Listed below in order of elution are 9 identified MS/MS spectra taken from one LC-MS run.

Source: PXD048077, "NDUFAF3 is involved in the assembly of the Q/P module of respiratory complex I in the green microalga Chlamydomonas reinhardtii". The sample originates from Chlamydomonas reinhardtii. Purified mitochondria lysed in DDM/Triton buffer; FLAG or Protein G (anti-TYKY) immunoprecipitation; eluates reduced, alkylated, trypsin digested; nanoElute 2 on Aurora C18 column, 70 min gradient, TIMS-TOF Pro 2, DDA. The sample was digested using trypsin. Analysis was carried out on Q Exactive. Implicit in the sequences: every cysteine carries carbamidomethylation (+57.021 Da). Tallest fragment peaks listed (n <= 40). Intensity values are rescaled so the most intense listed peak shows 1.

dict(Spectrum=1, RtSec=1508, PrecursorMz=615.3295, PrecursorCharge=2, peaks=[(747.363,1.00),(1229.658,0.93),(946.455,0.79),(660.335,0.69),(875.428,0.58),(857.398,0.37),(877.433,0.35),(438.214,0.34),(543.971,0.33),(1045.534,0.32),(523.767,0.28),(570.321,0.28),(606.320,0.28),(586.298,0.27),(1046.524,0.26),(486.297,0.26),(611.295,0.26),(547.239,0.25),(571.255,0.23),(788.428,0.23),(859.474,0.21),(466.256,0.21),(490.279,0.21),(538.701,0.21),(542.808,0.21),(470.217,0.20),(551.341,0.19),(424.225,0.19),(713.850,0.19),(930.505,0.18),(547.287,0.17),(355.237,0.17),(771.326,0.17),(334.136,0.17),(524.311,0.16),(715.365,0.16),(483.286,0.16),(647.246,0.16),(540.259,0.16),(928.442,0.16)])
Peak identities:
- 547.239: y5
- 660.335: y6
- 747.363: y7
- 875.428: y8
- 438.214: y8^2
- 946.455: y9
- 1045.534: y10
- 355.237: b4
- 483.286: b5
- 570.321: b6
- 857.398: y8-18
- 928.442: y9-18
- 606.320: precursor-18^2
Top candidate: LAVAQSLDDAAR, 0.99
Calculated monoisotopic mass: 1228.6412 Da; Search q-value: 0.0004; Protein: Uncharacterized protein (CHLRE_10g442150v5, A0A2K3DAK8); Organism: Chlamydomonas reinhardtii; Observed mass: 1228.644 Da

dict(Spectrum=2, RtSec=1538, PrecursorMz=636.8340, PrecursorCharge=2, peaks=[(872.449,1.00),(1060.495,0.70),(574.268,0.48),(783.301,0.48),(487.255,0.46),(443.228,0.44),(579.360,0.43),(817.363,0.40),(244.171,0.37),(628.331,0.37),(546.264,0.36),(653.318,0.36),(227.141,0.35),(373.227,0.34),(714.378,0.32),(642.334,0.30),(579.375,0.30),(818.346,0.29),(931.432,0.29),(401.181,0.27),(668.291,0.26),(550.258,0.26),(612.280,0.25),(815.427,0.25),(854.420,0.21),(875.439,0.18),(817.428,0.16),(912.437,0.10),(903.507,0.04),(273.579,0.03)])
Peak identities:
- 487.255: y4
- 714.378: y6
- 815.427: y7
- 872.449: y8
- 227.141: y2-17
Top candidate: VLGMGTNIQDPK, 0.90
Calculated monoisotopic mass: 1271.6544 Da; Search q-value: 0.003; Observed mass: 1271.653 Da

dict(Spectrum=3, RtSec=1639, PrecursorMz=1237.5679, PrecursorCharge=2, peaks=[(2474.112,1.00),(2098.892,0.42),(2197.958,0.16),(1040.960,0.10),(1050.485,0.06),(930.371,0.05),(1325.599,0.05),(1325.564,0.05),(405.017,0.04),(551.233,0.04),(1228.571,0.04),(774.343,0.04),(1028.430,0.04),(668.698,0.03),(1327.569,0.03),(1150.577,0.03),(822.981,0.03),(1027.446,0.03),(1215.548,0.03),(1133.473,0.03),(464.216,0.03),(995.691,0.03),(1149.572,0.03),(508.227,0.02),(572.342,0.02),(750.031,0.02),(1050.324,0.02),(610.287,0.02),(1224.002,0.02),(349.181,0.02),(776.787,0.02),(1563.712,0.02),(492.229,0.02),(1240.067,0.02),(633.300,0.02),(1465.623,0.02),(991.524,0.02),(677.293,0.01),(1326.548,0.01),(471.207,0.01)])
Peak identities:
- 464.216: y4
- 551.233: y5
- 1027.446: y11
- 1325.564: y15
- 2098.892: y23
- 2197.958: y24
- 572.342: b5
- 1149.572: b11
- 1465.623: y17-18
- 1040.960: y23-18^2
- 1228.571: precursor-18^2
- 2474.112: precursor
- 1150.577: b11 isotope
Top candidate: LYVPVCTGTGTPGGSGSTGSSSSDSR, 0.90
Calculated monoisotopic mass: 2473.1027 Da; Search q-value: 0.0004; Protein: Methionyl-tRNA formyltransferase, mitochondrial (CHLRE_09g392729v5, A0A2K3DEB9); Organism: Chlamydomonas reinhardtii; Observed mass: 2473.121 Da

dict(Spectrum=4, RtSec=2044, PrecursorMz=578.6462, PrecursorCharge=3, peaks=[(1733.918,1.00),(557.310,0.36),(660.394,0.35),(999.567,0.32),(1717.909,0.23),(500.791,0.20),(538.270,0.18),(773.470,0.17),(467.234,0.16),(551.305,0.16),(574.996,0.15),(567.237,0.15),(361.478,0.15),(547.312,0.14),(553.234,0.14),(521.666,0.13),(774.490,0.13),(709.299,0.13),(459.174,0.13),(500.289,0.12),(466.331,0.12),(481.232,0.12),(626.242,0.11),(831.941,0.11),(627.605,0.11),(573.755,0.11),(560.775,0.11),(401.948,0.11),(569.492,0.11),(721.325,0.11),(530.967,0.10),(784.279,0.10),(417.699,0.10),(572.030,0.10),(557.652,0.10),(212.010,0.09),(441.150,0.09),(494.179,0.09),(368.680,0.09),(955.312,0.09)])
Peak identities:
- 547.312: y5
- 660.394: y6
- 773.470: y7
- 999.567: y9
- 500.289: y9^2
- 831.941: y15^2
- 481.232: b9^2
- 557.310: precursor-64^3
- 1733.918: precursor
Top candidate: AGLKAM[Oxidation]M[Oxidation]PELLASIEK, 0.90
Calculated monoisotopic mass: 1732.9103 Da; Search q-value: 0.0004; Observed mass: 1732.917 Da

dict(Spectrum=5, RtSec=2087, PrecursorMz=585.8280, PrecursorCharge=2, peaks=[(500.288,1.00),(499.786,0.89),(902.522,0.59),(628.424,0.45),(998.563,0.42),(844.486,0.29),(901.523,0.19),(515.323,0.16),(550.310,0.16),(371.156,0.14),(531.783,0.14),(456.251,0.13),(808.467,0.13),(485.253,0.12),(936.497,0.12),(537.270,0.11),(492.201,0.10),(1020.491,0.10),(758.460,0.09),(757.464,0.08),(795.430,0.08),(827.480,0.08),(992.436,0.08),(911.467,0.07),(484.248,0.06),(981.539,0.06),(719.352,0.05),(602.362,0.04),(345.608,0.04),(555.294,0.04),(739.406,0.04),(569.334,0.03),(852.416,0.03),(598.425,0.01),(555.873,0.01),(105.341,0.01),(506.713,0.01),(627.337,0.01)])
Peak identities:
- 515.323: y4
- 628.424: y5
- 757.464: y6
- 844.486: y7
- 901.523: y8
- 998.563: y9
- 499.786: y9^2
- 550.310: y10^2
- 981.539: y9-17
- 371.156: int. PGSE
- 500.288: y9^2 isotope
Top candidate: ATPGSELLNLR, 0.99
Calculated monoisotopic mass: 1169.6404 Da; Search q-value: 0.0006; Protein: RING-type E3 ubiquitin transferase (cysteine targeting) (CHLRE_17g698800v5, A0A2K3CNT4); Organism: Chlamydomonas reinhardtii; Observed mass: 1169.641 Da

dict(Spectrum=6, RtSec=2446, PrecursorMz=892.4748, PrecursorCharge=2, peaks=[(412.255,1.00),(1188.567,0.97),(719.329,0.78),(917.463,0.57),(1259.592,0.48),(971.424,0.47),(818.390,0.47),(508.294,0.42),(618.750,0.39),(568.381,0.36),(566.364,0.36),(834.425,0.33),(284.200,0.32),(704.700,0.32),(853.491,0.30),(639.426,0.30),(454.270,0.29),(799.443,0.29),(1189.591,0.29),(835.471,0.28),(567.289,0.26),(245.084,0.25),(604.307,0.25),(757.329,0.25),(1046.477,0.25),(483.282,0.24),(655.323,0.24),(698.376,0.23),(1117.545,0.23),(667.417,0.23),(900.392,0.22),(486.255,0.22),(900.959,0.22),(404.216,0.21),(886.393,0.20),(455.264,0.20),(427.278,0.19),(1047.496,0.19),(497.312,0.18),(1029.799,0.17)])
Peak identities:
- 404.216: y4
- 719.329: y7
- 818.390: y8
- 917.463: y9
- 1117.545: y11
- 1188.567: y12
- 1259.592: y13
- 412.255: b4
- 667.417: b7
- 834.425: y17-17^2
- 639.426: a7
Top candidate: VLQALAAAEVVDAEDAAK, 0.90
Calculated monoisotopic mass: 1782.9363 Da; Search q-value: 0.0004; Protein: AB hydrolase-1 domain-containing protein (CHLRE_03g194650v5, A0A2K3DYJ2); Organism: Chlamydomonas reinhardtii; Observed mass: 1782.935 Da

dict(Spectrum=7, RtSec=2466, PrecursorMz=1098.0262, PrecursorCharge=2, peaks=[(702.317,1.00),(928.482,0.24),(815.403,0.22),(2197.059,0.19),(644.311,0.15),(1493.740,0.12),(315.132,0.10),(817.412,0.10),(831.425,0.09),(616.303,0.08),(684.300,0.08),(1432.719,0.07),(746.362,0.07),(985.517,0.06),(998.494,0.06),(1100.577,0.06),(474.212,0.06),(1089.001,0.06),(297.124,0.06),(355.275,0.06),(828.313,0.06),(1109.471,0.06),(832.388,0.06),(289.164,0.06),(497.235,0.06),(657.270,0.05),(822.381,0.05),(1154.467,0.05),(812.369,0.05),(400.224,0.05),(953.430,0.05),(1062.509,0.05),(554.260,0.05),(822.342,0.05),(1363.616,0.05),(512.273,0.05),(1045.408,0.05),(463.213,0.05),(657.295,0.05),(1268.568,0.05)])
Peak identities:
- 289.164: y3
- 702.317: y8
- 815.403: y9
- 928.482: y10
- 998.494: y20^2
- 1062.509: y21^2
- 315.132: b3
- 1154.467: b11
- 1493.740: b14
- 684.300: y8-18
- 297.124: b3-18
- 497.235: b5-18
- 644.311: b6-18
- 832.388: b8-18
- 1363.616: b13-17
- 1089.001: precursor-18^2
Top candidate: AQDLSFTSCSGILLPDGGSGGR, 0.90
Calculated monoisotopic mass: 2194.0324 Da; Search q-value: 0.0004; Protein: Glyoxysomal processing protease, glyoxysomal (CHLRE_12g548200v5, A0A2K3D6D8); Organism: Chlamydomonas reinhardtii; Observed mass: 2194.038 Da

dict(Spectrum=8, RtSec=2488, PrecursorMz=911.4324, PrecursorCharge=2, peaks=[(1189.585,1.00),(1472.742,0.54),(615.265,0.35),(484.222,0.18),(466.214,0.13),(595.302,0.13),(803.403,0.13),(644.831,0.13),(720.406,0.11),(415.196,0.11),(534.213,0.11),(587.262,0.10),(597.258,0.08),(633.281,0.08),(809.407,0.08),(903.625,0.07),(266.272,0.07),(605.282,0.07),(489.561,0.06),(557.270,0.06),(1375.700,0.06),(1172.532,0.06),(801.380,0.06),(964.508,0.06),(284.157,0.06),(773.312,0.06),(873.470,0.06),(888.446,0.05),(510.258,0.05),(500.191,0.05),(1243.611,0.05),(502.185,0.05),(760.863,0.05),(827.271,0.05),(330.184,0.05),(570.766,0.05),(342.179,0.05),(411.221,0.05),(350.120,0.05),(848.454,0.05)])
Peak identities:
- 720.406: y6
- 848.454: y7
- 1189.585: y10
- 595.302: y10^2
- 644.831: y11^2
- 1375.700: y12
- 1472.742: y13
- 350.120: b3
- 534.213: b5
- 633.281: b6
- 615.265: b6-18
- 605.282: a6
- 510.258: int. PSVPE
Top candidate: MSMPSVPEDQFVEAVR, 0.90
Calculated monoisotopic mass: 1820.8437 Da; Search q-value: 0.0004; Protein: Branched-chain-amino-acid aminotransferase (CHLRE_05g245900v5, A0A2K3DS60); Organism: Chlamydomonas reinhardtii; Observed mass: 1820.850 Da

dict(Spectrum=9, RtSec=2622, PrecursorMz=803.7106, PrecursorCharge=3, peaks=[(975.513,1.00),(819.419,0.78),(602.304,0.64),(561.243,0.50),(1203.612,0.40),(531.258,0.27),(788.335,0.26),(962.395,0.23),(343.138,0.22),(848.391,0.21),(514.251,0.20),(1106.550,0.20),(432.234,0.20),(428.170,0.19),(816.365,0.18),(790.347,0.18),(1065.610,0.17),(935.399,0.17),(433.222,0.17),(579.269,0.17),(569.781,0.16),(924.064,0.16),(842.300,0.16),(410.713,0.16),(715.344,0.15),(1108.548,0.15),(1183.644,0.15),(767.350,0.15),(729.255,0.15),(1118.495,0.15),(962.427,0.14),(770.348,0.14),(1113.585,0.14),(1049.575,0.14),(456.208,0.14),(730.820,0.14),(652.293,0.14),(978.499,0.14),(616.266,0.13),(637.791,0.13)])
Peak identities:
- 819.419: y8
- 975.513: y10
- 1106.550: y11
- 1203.612: y12
- 602.304: y12^2
- 715.344: b8
- 962.395: b10
- 1118.495: y22-17^2
Top candidate: VGDFPGAASCMLPMGVTSENVAAK, 0.90
Calculated monoisotopic mass: 2408.1174 Da; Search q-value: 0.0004; Protein: acetyl-CoA C-acyltransferase (CHLRE_17g723650v5, A8J6J6); Organism: Chlamydomonas reinhardtii; Observed mass: 2408.110 Da